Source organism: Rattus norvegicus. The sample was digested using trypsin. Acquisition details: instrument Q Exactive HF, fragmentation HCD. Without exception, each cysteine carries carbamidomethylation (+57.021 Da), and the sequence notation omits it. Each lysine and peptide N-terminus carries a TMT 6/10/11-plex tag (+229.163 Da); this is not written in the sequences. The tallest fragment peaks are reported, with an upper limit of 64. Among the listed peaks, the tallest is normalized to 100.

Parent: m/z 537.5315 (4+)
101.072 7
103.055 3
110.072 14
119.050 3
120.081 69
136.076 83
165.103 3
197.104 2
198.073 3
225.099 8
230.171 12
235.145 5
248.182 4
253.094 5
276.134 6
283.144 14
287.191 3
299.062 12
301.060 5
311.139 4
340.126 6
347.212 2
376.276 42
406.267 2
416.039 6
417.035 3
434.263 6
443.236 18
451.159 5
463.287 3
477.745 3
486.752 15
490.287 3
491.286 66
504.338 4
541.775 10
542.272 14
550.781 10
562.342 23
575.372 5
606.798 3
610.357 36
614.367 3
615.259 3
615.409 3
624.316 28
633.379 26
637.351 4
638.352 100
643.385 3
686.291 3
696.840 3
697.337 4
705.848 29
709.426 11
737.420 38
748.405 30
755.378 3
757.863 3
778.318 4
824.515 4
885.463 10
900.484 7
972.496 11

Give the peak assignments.
| m/z | ion |
|---|---|
| 376.28 | y1 |
| 562.34 | y3 |
| 633.38 | y4 |
| 748.41 | y5 |
| 885.46 | y6 |
| 443.24 | y6^2+ |
| 972.50 | y7 |
| 486.75 | y7^2+ |
| 550.78 | y8^2+ |
| 624.32 | y9^2+ |
| 705.85 | y10^2+ |
| 755.38 | y11^2+ |
| 287.19 | b1 |
| 434.26 | b2 |
| 491.29 | b3 |
| 638.35 | b4 |
| 737.42 | b5 |
| 900.48 | b6 |
| 757.86 | b11^2+ |
| 477.75 | y7-H2O^2+ |
| 541.78 | y8-H2O^2+ |
| 542.27 | y8-NH3^2+ |
| 696.84 | y10-H2O^2+ |
| 697.34 | y10-NH3^2+ |
| 406.27 | a2 |
| 463.29 | a3 |
| 610.36 | a4 |
| 709.43 | a5 |
| 197.10 | internal SH-CO |
| 225.10 | internal SH |
| 253.09 | internal HD |
| 276.13 | internal FQ |
| 283.14 | internal YF-CO |
| 311.14 | internal YF |
| 340.13 | internal SHD |
| 101.07 | immonium Q |
| 110.07 | immonium H |
| 120.08 | immonium F |
| 136.08 | immonium Y |
| 230.17 | whole tag |

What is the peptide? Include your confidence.
GFGFVYFQSHDAADK, 99%

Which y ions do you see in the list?
y1, y3, y4, y5, y6, y7, y8, y9, y10 and y11.

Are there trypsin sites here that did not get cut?
None.